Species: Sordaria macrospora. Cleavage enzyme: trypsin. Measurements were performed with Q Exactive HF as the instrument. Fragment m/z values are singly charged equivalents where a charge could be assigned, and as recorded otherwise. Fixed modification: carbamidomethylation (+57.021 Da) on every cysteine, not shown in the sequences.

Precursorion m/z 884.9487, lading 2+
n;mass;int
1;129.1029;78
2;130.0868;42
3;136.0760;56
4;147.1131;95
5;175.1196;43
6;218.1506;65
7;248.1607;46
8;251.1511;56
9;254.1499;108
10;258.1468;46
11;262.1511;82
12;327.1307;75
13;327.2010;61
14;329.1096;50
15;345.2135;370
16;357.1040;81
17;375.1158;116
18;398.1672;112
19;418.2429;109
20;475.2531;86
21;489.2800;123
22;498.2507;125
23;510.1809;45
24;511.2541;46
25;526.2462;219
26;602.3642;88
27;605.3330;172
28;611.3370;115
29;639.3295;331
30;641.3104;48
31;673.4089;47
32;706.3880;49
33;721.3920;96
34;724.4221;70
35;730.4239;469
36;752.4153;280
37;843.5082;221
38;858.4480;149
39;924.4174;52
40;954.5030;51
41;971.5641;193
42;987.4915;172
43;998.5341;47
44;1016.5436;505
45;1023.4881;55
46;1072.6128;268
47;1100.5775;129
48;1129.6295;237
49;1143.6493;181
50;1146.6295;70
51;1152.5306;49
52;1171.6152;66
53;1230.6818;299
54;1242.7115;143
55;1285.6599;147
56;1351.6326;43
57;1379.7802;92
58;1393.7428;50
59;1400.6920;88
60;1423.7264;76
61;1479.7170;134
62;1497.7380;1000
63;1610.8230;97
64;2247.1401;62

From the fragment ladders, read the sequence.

With m/z 884.9487 and charge 2+, the precursor has a neutral mass of 1767.883 Da.

y ions: C-terminus first, starting mass water plus a proton (19.018):
y1 147.1131: +128.0953 = K
y2 218.1506: +71.0375 = A
y4 475.2531: +257.1025 = possibly A + W, or C(+57.02) + P, or E + Q
y6 721.3920: +246.1389 = possibly F + V
y7 858.4480: +137.0560 = H
y8 987.4915: +129.0435 = E
y9 1100.5775: +113.0860 = L/I
y10 1171.6152: +71.0377 = A
y11 1285.6599: +114.0447 = N
y12 1400.6920: +115.0321 = D
y13 1497.7380: +97.0460 = P
y14 1610.8230: +113.0850 = L/I
Subtract the last y ion from the whole peptide (MH+): 158.07 = possibly A + S, or G + T

Putting the steps together: [158.07]LPDNALEH[246.1389][257.1025]AK. This is not a full sequence. L stands for leucine or isoleucine, which have the same mass.

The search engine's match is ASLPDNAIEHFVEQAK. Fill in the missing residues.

AS weighs 158.069, for the gap of 158.07.
FV weighs 246.137, for the gap of 246.1389.
EQ weighs 257.101, for the gap of 257.1025.
The peptide's calculated mass is 1767.879 Da.

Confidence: 0.99
Peak labels:
- 1497.74: y13
- 987.49: y8
- 858.45: y7
- 1285.66: y11
- 1479.72: y13-H2O
- 1100.58: y9
- 398.17: int PDNA
- 254.15: b3-H2O
- 1610.82: y14
- 721.39: y6
- 147.11: y1
- 1400.69: y12
- 475.25: y4
- 129.10: y1-H2O
- 327.13: int PDN
- 1171.62: y10
- 218.15: y2
- 511.25: int PDNAI
- 130.09: y1-NH3